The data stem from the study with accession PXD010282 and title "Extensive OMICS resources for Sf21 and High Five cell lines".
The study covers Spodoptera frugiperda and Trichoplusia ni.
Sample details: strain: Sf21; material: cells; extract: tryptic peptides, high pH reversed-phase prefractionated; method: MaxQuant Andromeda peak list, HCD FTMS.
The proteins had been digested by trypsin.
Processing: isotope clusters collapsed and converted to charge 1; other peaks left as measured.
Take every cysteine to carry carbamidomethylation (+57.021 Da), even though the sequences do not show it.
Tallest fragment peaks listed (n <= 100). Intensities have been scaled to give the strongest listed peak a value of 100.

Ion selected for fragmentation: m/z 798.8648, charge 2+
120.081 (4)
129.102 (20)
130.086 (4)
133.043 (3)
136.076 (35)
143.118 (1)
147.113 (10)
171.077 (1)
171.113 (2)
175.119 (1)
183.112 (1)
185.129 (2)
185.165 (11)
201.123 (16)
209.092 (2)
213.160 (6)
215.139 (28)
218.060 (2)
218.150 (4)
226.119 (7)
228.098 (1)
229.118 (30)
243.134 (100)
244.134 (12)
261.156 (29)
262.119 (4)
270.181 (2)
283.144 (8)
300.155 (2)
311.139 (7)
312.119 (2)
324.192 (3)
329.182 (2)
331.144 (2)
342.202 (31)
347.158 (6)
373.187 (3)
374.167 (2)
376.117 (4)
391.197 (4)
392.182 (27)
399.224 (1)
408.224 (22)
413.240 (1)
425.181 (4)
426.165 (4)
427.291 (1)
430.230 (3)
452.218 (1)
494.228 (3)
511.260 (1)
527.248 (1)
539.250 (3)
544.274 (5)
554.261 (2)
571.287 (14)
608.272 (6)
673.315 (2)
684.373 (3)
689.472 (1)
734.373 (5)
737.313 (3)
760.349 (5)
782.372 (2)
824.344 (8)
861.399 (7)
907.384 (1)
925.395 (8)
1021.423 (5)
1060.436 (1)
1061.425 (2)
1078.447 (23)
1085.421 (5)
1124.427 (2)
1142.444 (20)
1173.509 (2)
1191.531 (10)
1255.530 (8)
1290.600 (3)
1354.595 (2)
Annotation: 147.11 = y(1), 218.15 = y(2), 494.23 = y(4), 608.27 = y(5), 737.31 = y(6), 824.34 = y(7), 925.40 = y(8), 1085.42 = y(9), 1142.44 = y(10), 1255.53 = y(11), 1354.60 = y(12), 243.13 = b(2), 342.20 = b(3), 129.10 = y(1)-18, 130.09 = y(1)-17, 201.12 = y(2)-17, 329.18 = y(3)-18, 430.23 = y(4)-64, 544.27 = y(5)-64, 673.32 = y(6)-64, 760.35 = y(7)-64, 861.40 = y(8)-64, 907.38 = y(8)-18, 1021.42 = y(9)-64, 1078.45 = y(10)-64, 1124.43 = y(10)-18, 1191.53 = y(11)-64, 1290.60 = y(12)-64, 324.19 = b(3)-18, 215.14 = a(2), 143.12 = int(LG-28), 171.11 = int(LG), 185.17 = int(VL-28), 213.16 = int(VL), 218.06 = int(GC), 229.12 = int(EV), 270.18 = int(VLG), 331.14 = int(LGC), 399.22 = int(EVLG), 133.04 = Imm-C(cam)
Assignment: IEVLGCTSENM(+15.99)EAK, 99%
Mods: oxidation on M11 | Formula: C64H109N17O26S2 | Intensity explained: 63% | Cleavages seen: 11 of 13 | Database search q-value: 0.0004 | Precursor neutral mass: 1595.715 Da